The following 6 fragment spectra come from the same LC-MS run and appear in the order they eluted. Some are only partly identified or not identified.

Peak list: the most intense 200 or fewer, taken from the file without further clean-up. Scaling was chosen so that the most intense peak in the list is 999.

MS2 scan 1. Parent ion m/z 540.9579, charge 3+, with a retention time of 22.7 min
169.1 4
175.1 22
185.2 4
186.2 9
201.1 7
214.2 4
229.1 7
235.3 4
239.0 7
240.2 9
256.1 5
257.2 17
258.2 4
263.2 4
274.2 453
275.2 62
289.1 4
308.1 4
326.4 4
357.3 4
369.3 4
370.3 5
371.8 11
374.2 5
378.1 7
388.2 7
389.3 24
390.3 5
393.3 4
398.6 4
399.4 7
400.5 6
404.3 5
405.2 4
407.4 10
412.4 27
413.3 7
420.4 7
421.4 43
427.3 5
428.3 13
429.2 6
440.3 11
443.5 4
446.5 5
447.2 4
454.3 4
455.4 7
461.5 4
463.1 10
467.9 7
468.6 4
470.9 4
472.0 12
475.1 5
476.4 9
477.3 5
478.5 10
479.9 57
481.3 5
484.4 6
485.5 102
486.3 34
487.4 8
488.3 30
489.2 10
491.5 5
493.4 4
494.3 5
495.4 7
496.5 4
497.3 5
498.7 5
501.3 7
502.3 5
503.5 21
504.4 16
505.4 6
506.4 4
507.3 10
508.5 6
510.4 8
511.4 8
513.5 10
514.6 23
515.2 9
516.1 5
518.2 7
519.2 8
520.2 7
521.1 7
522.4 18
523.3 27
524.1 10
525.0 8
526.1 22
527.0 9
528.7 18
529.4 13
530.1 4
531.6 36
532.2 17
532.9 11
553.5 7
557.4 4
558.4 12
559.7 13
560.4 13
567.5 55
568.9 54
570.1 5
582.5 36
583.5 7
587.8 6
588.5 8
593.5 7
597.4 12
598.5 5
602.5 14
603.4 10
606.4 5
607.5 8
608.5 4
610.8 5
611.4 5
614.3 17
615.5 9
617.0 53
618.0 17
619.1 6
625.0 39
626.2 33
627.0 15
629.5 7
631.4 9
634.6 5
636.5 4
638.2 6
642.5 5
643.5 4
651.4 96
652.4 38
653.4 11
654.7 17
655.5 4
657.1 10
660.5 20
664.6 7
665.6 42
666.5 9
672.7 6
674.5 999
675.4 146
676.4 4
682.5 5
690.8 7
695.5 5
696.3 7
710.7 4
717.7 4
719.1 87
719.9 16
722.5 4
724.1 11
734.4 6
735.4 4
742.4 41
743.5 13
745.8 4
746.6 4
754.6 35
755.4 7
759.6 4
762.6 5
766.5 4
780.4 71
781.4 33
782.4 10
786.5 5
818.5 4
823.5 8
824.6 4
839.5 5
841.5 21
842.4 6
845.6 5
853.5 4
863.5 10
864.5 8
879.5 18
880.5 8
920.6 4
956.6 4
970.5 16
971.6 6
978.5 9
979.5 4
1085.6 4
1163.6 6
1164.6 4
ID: LAKDE[Carbamidomethyl]KVEYVDVR (30%); or LAK[Carbamidomethyl]DEKVEYVDVR (15%); or [Carbamidomethyl]-LAKDEKVEYVDVR (15%); or LAKDEK[Carbamidomethyl]VEYVDVR (5%); or anything else (35%)
The fragments leave the site open.
Peak identities for the first candidate:
- y1 +R, 175.1
- y2 +V, 274.2
- y3 +D, 389.3
- y4 +V, 488.3
- y5 +Y, 651.4
- y6 +E, 780.4
- y11++, 719.1
- y12++ +A, 754.6
- b6, 742.4
- b7 +V, 841.5
- b7++, 421.4
- b8++ +E, 485.5
- b9++ +Y, 567.5
- b10++ +V, 617.0
- b11++ +D, 674.5
- b7-H2O++, 412.4
- y3 iso1, 390.3
- y4 iso1, 489.2
- y5 iso1, 652.4
- b6 iso1, 743.5
- y6 iso1, 781.4
- b7 iso1, 842.4

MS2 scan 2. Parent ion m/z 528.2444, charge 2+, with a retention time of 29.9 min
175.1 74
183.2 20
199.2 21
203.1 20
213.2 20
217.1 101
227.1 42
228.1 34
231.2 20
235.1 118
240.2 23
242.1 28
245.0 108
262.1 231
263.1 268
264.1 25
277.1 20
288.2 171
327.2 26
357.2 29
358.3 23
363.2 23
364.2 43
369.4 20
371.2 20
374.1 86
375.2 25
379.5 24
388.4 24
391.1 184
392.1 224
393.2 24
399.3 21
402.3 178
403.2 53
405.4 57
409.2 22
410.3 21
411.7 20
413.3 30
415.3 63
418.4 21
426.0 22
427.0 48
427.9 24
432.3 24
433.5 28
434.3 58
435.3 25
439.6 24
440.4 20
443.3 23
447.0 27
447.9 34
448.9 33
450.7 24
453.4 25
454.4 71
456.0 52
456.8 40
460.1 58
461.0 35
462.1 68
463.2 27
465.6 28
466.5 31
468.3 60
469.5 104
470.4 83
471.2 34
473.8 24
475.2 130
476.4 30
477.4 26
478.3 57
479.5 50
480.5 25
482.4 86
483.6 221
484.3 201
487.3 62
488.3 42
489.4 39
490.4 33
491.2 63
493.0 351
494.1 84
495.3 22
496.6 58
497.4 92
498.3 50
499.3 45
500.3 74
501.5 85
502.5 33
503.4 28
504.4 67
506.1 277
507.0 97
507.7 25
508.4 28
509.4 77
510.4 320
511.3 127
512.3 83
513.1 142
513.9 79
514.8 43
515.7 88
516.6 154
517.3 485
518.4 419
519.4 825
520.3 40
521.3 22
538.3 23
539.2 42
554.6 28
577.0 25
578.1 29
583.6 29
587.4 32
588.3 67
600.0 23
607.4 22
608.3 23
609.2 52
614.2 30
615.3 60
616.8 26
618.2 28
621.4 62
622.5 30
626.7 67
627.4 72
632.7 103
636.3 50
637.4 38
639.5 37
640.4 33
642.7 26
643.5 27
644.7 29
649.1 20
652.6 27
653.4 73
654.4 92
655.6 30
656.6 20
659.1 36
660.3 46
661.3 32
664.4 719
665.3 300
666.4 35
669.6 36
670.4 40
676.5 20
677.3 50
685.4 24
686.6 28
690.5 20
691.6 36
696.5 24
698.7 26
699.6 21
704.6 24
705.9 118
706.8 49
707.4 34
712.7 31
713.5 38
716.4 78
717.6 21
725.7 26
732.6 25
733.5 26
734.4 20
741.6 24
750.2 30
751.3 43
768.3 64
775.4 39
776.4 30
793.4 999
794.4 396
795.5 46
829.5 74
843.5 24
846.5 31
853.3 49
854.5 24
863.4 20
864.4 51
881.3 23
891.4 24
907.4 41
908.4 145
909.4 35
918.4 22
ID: FN[Deamidated]EFDNLR (95%)
Elemental formula: C47H66N12O16; Calculated monoisotopic mass: 1054.4720 Da; Source protein: Proteasome subunit alpha (prcA, P9WHU1); Location: 68-75; Organism: Mycobacterium tuberculosis; Order not fixed by the main ion series: none
Peak identities:
- y1 +R, 175.1
- y2 +L, 288.2
- y3 +N, 402.3
- y4 +D, 517.3
- y5 +F, 664.4
- y6 +E, 793.4
- y7 +N[Deamidated], 908.4
- b2 +FN[Deamidated], 263.1
- b3 +E, 392.1
- b4 +F, 539.2
- b7 +DNL, 881.3
- b2-H2O, 245.0
- b3-H2O, 374.1
- b7-H2O, 863.4
- a2, 235.1
- a3, 364.2
- p-H2O++, 519.4
- b3 iso1, 393.2
- y3 iso1, 403.2
- y5 iso1, 665.3
- y6 iso1, 794.4
- y7 iso1, 909.4

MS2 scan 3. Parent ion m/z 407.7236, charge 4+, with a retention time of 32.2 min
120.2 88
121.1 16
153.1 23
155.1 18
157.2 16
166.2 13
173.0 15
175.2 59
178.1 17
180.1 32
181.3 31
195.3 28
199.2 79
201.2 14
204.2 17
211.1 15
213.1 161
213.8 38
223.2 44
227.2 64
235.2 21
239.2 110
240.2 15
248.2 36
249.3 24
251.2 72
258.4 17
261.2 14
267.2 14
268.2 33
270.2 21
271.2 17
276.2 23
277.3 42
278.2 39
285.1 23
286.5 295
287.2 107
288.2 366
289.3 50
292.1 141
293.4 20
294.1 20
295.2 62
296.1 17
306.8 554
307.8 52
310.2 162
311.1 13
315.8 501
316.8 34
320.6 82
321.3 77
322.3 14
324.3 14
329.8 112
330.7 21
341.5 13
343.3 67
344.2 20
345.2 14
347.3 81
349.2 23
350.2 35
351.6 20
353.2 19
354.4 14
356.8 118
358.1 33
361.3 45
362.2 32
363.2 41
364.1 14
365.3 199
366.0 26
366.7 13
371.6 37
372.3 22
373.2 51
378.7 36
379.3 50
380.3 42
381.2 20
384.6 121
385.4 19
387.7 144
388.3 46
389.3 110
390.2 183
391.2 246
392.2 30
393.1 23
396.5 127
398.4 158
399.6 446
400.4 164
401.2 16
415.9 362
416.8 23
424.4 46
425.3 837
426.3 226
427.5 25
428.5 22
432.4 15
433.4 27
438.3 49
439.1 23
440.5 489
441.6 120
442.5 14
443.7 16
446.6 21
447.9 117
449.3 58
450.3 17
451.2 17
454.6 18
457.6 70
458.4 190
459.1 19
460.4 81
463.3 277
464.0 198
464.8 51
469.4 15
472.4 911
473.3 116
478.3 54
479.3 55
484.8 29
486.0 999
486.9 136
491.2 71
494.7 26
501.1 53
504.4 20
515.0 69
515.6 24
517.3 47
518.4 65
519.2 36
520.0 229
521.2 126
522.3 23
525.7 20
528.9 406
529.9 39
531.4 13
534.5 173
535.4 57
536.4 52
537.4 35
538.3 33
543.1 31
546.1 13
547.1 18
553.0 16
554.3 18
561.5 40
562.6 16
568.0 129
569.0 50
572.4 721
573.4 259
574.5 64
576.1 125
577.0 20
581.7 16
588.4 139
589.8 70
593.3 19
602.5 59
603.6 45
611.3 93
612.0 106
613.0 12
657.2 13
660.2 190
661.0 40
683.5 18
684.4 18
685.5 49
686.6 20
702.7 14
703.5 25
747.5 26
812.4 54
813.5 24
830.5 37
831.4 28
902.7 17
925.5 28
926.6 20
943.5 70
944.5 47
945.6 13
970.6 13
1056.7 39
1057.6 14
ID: HTAPAT[Dehydrated]PGDLLFHIR (90%)
Elemental formula: C75H114N22O19; Calculated monoisotopic mass: 1626.8631 Da; Source protein: Dye-decolorizing peroxidase (dyp, I6Y4U9); Location: 91-105; Organism: Mycobacterium tuberculosis; Order not fixed by the main ion series: H1-T2, G8-D9
Peak identities:
- y1 +R, 175.2
- y2 +I, 288.2
- y3 +H, 425.3
- y3++, 213.1
- y4 +F, 572.4
- y5 +L, 685.5
- y8++ +GDL, 486.0
- y9++ +P, 534.5
- y9+++, 356.8
- y10++ +T[Dehydrated], 576.1
- y10+++, 384.6
- y11++ +A, 611.3
- y12++ +P, 660.2
- y12+++, 440.5
- b2 +HT, 239.2
- b3 +A, 310.2
- b5 +PA, 478.3
- b7++ +T[Dehydrated]P, 329.8
- b9 +GD, 830.5
- b9++, 415.9
- b10 +L, 943.5
- b10++, 472.4
- b11 +L, 1056.7
- b11++, 528.9
- b13+++ +FH, 447.9
- b3-H2O, 292.1
- b4-H2O, 389.3
- b10-H2O++, 463.3
- b11-H2O++, 520.0
- Imm-F, 120.2
- y3 iso1, 426.3
- y4 iso1, 573.4
- y5 iso1, 686.6
- b10 iso1, 944.5
- b11 iso1, 1057.6

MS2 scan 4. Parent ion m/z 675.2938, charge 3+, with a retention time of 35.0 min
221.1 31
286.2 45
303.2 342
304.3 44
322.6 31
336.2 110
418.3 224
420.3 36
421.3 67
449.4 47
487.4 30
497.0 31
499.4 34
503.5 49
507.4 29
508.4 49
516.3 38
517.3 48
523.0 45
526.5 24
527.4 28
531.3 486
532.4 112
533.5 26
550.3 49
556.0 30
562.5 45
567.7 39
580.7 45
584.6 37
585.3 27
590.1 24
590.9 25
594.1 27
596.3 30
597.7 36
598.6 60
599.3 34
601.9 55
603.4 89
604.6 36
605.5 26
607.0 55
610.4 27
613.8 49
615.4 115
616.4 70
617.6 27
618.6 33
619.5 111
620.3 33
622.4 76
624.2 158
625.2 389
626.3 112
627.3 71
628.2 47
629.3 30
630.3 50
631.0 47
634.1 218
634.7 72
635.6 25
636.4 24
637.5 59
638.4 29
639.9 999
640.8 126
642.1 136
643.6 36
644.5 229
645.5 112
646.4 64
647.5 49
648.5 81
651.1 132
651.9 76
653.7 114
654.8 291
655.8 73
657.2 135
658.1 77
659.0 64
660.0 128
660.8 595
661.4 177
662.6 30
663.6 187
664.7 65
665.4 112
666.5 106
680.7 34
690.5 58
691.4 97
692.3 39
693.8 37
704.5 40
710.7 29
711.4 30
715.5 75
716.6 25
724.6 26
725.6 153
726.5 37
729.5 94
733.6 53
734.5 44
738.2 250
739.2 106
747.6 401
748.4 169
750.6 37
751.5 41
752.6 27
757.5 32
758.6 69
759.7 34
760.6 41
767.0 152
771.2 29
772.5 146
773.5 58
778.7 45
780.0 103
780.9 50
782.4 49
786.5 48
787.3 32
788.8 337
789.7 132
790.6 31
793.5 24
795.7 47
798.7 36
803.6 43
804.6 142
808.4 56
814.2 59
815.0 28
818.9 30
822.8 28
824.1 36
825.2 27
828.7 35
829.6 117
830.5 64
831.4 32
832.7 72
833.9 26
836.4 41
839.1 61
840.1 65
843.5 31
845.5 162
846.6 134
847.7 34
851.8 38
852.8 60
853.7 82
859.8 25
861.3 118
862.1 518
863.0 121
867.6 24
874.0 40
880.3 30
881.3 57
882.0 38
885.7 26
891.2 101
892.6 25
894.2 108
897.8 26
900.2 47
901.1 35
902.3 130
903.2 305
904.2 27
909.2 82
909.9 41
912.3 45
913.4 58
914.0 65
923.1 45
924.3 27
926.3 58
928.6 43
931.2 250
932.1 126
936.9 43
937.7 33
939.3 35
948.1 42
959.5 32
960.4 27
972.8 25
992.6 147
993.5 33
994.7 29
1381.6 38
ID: YGDITDLSNYGGALIDQR and an iron(III) ion in place of three protons (+52.911 Da), position not fixed by the fragments (90%)
Peak identities:
- y2 +QR, 303.2
- y3 +D, 418.3
- y4 +I, 531.3
- y5 +L, 644.5
- y6 +A, 715.5
- y7 +G, 772.5
- y8 +G, 829.6
- y9 +Y, 992.6
- y14++, 788.8
- y17++ +GDI, 931.2
- b2 +YG, 221.1
- b3 +D, 336.2
- b5 +IT, 550.3
- b14++, 747.6
- b16++ +ID, 861.3
- y13++ or b14-H2O++, 738.2
- y4 iso1, 532.4
- y5 iso1, 645.5
- y6 iso1, 716.6
- y7 iso1, 773.5
- y8 iso1, 830.5
- y9 iso1, 993.5

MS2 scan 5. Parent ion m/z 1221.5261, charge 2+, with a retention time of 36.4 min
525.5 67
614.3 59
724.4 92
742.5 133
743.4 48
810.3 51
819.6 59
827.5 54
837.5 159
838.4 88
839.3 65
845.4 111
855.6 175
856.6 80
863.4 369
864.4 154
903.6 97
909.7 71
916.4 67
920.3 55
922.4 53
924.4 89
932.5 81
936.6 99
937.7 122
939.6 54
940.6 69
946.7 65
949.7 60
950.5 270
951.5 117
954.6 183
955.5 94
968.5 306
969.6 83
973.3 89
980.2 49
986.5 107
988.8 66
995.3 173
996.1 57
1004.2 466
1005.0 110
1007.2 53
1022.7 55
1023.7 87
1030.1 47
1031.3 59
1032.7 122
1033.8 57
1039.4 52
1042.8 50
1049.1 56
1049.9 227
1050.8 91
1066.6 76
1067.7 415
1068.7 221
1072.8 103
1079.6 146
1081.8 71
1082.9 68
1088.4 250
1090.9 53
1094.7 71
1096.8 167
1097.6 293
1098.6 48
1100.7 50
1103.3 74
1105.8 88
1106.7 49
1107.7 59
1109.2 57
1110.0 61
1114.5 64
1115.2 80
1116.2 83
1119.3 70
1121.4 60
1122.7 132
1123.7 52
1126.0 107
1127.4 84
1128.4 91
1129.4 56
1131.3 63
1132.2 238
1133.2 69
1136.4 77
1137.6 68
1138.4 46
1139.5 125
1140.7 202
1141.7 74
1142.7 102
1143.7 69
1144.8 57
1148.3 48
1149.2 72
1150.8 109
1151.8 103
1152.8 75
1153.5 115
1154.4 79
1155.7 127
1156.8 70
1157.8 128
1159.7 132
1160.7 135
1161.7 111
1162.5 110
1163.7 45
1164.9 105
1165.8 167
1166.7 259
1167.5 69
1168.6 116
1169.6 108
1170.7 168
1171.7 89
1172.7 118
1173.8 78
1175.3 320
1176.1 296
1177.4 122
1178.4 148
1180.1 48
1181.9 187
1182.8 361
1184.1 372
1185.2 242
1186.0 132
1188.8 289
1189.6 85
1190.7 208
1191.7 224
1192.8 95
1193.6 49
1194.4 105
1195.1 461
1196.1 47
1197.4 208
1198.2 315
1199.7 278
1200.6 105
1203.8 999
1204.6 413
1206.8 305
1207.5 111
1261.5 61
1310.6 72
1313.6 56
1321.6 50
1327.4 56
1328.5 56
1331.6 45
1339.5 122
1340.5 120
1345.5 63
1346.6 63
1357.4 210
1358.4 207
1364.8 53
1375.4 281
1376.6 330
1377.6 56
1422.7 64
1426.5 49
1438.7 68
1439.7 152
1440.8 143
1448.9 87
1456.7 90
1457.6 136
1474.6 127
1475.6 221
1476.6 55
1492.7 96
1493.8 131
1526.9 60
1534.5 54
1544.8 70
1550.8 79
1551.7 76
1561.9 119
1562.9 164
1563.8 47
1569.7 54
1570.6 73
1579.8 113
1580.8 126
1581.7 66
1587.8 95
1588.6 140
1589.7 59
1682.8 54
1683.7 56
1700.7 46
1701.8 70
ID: ITGSALQALLVDQESPQSDGESSG and an iron(III) ion in place of three protons (+52.911 Da), position not fixed by the fragments (40%); or anything else (60%)
Peak identities:
- y9, 863.4
- y11 +E[Cation:Fe]S, 1132.2
- y13 +DQ, 1375.4
- y15 +LV, 1587.8
- y16 +L, 1700.7
- b8, 742.5
- b9 +L, 855.6
- b10 +L, 968.5
- b11 +V, 1067.7
- b12 +D, 1182.8
- b13 +Q, 1310.6
- b14 +E[Cation:Fe], 1492.7
- b15 +S, 1579.8
- y9-H2O, 845.4
- b8-H2O, 724.4
- b9-H2O, 837.5
- b14-NH3, 1475.6
- a9, 827.5
- a10, 940.6
- y10 or b10-H2O, 950.5
- b14-H2O or y14, 1474.6
- b8 iso1, 743.4
- b9 iso1, 856.6
- y9 iso1, 864.4
- b10 iso1, 969.6
- b11 iso1, 1068.7
- y11 iso1, 1133.2
- b14-NH3 iso1, 1476.6
- b15 iso1, 1580.8

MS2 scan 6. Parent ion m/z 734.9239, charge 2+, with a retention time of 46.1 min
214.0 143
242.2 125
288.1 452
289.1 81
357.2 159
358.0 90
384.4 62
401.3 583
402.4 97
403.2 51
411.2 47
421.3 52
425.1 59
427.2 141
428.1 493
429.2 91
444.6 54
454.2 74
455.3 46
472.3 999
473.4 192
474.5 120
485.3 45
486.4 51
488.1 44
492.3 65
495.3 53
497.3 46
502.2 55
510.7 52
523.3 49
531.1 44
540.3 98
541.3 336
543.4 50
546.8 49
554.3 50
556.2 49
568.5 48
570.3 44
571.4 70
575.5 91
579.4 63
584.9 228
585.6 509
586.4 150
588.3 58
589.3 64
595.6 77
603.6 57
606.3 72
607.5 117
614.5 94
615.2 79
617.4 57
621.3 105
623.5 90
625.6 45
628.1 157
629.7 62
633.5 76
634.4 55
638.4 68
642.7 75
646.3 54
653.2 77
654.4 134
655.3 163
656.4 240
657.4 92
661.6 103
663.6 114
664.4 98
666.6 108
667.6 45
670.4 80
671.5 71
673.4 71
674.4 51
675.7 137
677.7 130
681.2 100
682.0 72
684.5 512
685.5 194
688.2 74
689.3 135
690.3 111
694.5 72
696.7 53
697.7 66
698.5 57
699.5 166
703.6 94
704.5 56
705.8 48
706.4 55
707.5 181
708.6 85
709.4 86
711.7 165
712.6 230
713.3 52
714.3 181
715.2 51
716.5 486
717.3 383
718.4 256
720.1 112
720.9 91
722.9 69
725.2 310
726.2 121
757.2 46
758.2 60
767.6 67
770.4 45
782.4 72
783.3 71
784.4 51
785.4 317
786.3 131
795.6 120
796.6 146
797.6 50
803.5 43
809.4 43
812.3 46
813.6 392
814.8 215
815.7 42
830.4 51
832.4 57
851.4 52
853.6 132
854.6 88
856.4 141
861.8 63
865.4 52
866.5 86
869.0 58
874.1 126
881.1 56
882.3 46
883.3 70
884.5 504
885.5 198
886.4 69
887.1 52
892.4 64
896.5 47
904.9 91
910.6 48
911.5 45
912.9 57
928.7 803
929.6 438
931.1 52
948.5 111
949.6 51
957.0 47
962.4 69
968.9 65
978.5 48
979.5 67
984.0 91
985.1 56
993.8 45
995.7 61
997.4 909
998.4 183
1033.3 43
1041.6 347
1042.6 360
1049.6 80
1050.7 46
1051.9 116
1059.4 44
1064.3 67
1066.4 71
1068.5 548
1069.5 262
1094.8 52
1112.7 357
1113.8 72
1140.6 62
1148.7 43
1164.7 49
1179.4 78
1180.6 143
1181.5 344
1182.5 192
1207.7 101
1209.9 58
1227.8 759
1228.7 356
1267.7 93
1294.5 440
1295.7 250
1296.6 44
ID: [Carbamidomethyl]-ALDALDEVIALIR (75%); or anything else (25%)
Peak identities:
- y2 +IR, 288.1
- y3 +L, 401.3
- y4 +A, 472.3
- y5 +I, 585.6
- y6 +V, 684.5
- y7 +E, 813.6
- y8 +D, 928.7
- y9 +L, 1041.6
- y10 +A, 1112.7
- y11 +D, 1227.8
- y11++, 614.5
- b2 +[Carbamidomethyl]-AL, 242.2
- b3 +D, 357.2
- b4 +A, 428.1
- b5 +L, 541.3
- b6 +D, 656.4
- b7 +E, 785.4
- b8 +V, 884.5
- b9 +I, 997.4
- b10 +A, 1068.5
- b11 +L, 1181.5
- b5-H2O, 523.3
- b6-H2O, 638.4
- b8-H2O, 866.5
- b9-H2O, 979.5
- a2, 214.0
- y3 iso1, 402.4
- b4 iso1, 429.2
- y4 iso1, 473.4
- y5 iso1, 586.4
- b6 iso1, 657.4
- y6 iso1, 685.5
- b7 iso1, 786.3
- b8 iso1, 885.5
- y8 iso1, 929.6
- b9 iso1, 998.4
- b10 iso1, 1069.5
- y10 iso1, 1113.8
- b11 iso1, 1182.5
- y11 iso1, 1228.7

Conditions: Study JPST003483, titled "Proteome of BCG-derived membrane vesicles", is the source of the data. Organism of origin: Mycobacterium tuberculosis variant bovis BCG. Vesicle proteins (10 µg) separated by 12% SDS-PAGE, Coomassie stained, 4 gel pieces per lane excised, reduced, alkylated, trypsin in-gel digested; nanoLC-MS/MS on Orbitrap Velos Pro with Advance UHPLC. Recorded for this sample: strain: BCG; material: membrane vesicles; extract: SDS-PAGE in-gel tryptic digest. Protein cleavage by trypsin. Tandem mass spectra were obtained on LTQ Orbitrap Velos Pro. Fragment masses are of low resolution, good to about 0.5 m/z.